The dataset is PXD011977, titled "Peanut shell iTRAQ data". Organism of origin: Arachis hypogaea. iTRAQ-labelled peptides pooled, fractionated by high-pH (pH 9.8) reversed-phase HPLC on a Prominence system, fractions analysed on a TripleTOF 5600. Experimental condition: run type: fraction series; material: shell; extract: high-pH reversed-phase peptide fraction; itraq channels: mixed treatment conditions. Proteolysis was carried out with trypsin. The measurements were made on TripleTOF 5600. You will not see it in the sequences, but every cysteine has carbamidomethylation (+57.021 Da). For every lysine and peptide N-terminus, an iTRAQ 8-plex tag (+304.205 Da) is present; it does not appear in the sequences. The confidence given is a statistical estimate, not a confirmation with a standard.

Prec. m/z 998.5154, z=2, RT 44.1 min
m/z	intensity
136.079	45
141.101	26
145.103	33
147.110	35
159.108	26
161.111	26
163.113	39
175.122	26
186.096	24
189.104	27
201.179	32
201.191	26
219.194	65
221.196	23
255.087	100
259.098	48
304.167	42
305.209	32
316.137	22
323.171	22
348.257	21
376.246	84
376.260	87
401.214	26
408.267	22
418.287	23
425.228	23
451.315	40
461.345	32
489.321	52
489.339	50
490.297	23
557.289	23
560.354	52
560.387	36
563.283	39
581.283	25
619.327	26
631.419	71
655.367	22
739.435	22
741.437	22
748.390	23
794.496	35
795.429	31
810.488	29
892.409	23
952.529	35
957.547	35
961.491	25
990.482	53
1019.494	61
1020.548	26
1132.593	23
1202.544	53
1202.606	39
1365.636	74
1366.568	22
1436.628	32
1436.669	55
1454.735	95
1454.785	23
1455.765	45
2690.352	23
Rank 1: ALAAYYFGSEEAMIR - 99%
Mods: only the fixed ones
Elemental formula: C84[13C]7H138N21[15N]O26S
Calculated mass: 1995.0079 Da
Precursor error: +4.2 ppm
Share of listed intensity explained: 26%
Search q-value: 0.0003
Measured neutral mass: 1995.016 Da
Order not shown by the fragments: G8-E10, E11-I14
Peak assignments: b_1 at 376.246, y_11 at 1365.636, b_4 at 631.419, y_12 at 1436.669, y_10 at 1202.544, b_2 at 489.339, immonium Y at 136.079, b_3 at 560.387, b_6 at 957.547, a_2 at 461.345, y_1 at 175.122, y_5 at 619.327, y_8 at 892.409, a_1 at 348.257